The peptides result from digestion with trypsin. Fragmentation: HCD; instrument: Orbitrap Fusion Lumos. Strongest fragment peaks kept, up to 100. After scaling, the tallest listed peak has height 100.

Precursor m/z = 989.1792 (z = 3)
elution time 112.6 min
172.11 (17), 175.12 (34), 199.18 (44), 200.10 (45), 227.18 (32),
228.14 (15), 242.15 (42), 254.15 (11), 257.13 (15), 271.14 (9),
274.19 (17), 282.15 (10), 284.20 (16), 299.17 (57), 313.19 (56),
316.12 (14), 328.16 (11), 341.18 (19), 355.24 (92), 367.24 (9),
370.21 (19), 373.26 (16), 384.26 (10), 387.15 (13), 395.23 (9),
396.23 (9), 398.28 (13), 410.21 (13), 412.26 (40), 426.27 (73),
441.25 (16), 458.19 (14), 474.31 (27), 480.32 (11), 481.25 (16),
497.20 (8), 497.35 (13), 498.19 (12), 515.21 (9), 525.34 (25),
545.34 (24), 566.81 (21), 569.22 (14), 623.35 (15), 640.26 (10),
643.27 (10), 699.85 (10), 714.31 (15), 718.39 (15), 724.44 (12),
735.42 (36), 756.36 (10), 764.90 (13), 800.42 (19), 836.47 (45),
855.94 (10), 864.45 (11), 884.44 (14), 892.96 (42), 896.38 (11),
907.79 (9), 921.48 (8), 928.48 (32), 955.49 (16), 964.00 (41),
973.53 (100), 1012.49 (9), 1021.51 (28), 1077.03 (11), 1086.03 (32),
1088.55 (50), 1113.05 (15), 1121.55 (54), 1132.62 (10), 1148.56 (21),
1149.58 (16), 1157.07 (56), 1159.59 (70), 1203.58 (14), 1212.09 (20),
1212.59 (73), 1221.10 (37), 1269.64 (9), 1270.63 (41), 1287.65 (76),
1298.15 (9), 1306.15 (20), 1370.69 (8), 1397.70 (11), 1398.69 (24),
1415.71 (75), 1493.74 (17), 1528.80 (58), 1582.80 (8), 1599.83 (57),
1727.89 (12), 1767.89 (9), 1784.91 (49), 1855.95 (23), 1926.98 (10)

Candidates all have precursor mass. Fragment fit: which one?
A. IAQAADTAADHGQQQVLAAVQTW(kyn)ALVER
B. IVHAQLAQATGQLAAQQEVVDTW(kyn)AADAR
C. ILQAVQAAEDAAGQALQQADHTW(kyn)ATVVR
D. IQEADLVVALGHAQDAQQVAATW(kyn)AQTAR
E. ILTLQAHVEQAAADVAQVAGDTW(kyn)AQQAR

ILQAVQAAEDAAGQALQQADHTW(kyn)ATVVR, choice C.

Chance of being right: 90%
Peaks accounted for: 172.11 -> int QA-CO, 175.12 -> y1, 199.18 -> a2, 200.10 -> int QA, 227.18 -> b2, 228.14 -> int VQ, 242.15 -> int LQ, 257.13 -> int QQ, 271.14 -> int QAA, 274.19 -> y2, 299.17 -> int QAV, 313.19 -> int LQA, 316.12 -> int AED, 328.16 -> int QQA, 355.24 -> b3, 370.21 -> int LQQ, 373.26 -> y3, 387.15 -> int AAED, 398.28 -> a4, 412.26 -> int LQAV, 426.27 -> b4, 441.25 -> int QALQ, 474.31 -> y4, 497.35 -> a5, 525.34 -> b5, 545.34 -> y5, 699.85 -> y12-NH3++, 718.39 -> y6-NH3, 724.44 -> b7, 735.42 -> y6, 764.90 -> y13++, 800.42 -> y14++, 836.47 -> y7, 855.94 -> y15-NH3++, 864.45 -> y15++, 884.44 -> y16-NH3++, 892.96 -> y16++, 928.48 -> y17++, 955.49 -> y18-NH3++, 964.00 -> y18++, 973.53 -> y8, 1021.51 -> y19++, 1077.03 -> y20-H2O++, 1086.03 -> y20++, 1088.55 -> y9, 1113.05 -> y21-NH3++, 1121.55 -> y21++, 1148.56 -> y22-NH3++, 1157.07 -> y22++, 1159.59 -> y10, 1212.09 -> y23-H2O++, 1212.59 -> y23-NH3++, 1221.10 -> y23++, 1269.64 -> y11-H2O, 1270.63 -> y24++, 1287.65 -> y11, 1306.15 -> y25++, 1397.70 -> y12-H2O, 1398.69 -> y12-NH3, 1415.71 -> y12, 1528.80 -> y13, 1582.80 -> y14-NH3, 1599.83 -> y14, 1727.89 -> y15, 1767.89 -> y16-NH3, 1784.91 -> y16, 1855.95 -> y17, 1926.98 -> y18